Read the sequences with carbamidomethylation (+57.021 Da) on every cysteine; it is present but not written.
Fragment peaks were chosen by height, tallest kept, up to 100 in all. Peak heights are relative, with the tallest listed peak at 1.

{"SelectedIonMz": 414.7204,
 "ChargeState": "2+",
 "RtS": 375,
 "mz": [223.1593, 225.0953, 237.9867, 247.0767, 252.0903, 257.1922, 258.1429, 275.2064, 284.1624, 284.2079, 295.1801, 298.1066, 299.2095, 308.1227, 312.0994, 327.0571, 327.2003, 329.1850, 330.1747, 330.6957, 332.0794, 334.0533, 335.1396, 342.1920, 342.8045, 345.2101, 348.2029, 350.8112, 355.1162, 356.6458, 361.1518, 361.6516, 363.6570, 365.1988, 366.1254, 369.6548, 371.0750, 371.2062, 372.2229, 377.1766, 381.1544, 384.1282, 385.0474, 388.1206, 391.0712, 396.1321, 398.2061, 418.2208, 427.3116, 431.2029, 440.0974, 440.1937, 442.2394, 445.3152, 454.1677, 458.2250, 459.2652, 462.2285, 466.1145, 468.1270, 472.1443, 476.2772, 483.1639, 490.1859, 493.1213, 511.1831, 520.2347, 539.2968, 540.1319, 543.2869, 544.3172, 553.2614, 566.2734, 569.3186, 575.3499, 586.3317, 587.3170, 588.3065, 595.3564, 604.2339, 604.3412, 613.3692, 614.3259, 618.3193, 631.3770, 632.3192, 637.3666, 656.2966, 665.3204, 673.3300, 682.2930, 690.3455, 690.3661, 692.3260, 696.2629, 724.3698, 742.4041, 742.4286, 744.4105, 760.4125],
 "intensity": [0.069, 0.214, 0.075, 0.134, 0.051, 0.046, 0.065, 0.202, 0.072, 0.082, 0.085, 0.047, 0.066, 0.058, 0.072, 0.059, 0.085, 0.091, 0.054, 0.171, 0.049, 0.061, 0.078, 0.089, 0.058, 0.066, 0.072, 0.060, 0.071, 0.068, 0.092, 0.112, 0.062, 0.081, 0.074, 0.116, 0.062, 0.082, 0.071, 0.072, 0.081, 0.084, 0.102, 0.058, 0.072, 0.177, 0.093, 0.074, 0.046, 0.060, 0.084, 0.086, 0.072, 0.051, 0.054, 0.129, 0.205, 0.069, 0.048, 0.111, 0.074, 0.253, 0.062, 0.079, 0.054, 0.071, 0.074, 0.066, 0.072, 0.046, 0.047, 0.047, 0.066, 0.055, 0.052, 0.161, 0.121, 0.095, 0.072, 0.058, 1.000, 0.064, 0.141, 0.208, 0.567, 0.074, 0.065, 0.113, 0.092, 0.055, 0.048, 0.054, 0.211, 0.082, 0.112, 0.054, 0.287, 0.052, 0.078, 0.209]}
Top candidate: SHQSLTR, probability 98%
Chemical formula: C33H57N13O12; Monoisotopic mass: 827.4250 Da; Intensity explained: 23%; Bonds covered: 4 of 6; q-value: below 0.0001; Observed mass: 827.426 Da
Ions assigned: 604.3412 is y5; 476.2772 is y4; 225.0953 is b2; 459.2652 is y4-NH3; 586.3317 is y5-H2O; 587.3170 is y5-NH3; 440.1937 is b4; 371.2062 is y6++; 335.1396 is b3-H2O; 372.2229 is y3-NH3; 724.3698 is y6-NH3

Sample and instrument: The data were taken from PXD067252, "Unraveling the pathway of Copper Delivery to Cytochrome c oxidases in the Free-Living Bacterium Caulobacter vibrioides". The biological source of the sample is Caulobacter vibrioides NA1000. The proteins had been digested by trypsin. Spectrometer: timsTOF Pro.